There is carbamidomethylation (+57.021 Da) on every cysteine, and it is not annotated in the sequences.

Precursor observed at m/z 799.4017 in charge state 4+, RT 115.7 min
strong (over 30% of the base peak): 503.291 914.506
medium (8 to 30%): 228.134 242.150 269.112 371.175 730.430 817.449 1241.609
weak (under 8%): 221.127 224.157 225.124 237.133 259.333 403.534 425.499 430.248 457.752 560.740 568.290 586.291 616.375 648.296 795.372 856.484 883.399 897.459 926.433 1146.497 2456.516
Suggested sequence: (+26.02)-SKNYEFMWNPHLGYILTCPSNLGTGLR
Certainty: 35%
Could also be: nothing close
Measured neutral mass: 3193.578 Da
Identified fragments: 503.291 is y5; 616.375 is y6 +L; 730.430 is y7 +N; 817.449 is y8 +S; 914.506 is y9 +P; 457.752 is y9++; 242.150 is b2 +(+26.02)-SK; 648.296 is b5 +NYE; 795.372 is b6 +F; 225.124 is b2-NH3; 228.134 is int. NL; 568.290 is int. PHLGY

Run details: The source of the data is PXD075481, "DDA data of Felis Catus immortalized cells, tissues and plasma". The sample under study is from Felis catus. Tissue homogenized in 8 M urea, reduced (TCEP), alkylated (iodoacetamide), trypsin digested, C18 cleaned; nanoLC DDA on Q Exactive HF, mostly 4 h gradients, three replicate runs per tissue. Conditions of this sample: material: brain tissue; health: healthy. Proteolysis: trypsin. For these measurements the instrument was Q Exactive HF and fragmentation was done by HCD.